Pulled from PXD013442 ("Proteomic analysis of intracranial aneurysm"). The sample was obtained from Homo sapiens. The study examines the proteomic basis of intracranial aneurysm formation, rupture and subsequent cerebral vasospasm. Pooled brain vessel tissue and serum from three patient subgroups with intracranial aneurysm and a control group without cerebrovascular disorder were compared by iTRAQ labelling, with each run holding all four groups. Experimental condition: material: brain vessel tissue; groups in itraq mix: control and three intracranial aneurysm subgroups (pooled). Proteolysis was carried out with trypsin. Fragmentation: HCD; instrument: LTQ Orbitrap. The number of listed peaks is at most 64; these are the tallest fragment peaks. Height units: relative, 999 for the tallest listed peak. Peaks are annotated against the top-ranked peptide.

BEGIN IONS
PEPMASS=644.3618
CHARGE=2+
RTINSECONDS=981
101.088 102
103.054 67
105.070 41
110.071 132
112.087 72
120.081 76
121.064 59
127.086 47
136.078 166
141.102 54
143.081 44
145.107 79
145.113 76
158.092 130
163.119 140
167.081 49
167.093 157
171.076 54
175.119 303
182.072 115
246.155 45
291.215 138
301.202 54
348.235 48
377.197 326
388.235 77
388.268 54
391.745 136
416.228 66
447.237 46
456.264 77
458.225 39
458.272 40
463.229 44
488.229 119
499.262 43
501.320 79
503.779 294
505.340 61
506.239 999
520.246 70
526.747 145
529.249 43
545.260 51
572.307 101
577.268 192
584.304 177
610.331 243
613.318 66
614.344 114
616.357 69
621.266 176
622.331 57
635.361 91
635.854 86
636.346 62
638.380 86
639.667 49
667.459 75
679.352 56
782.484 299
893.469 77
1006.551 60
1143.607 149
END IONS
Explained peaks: 175.119 -> y1, 246.155 -> y2, 377.197 -> y3, 506.239 -> y4, 621.266 -> y5, 893.469 -> y6, 447.237 -> y6++, 1006.551 -> y7, 503.779 -> y7++, 667.459 -> b3, 782.484 -> b4, 391.745 -> b4++, 456.264 -> b5++, 158.092 -> y1-NH3, 488.229 -> y4-H2O, 635.361 -> prec-H2O++, 635.854 -> prec-NH3++, 388.235 -> int. K[+144.1021]D, 501.320 -> int. LK[+144.1021]D, 110.071 -> H immonium, 112.087 -> R-NH3 immonium
Suggested sequence: [+144.1021]-HLK[+144.1021]DEMAR - 99%
Modified residues: an iTRAQ 4-plex tag on the N-terminus and an iTRAQ 4-plex tag on K3
Elemental formula: C49[13C]6H94N16[15N]2O15S
Calculated monoisotopic mass: 1286.7009 Da
Precursor error: +6.3 ppm
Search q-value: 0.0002
Organism: Homo sapiens
Order taken from the database: none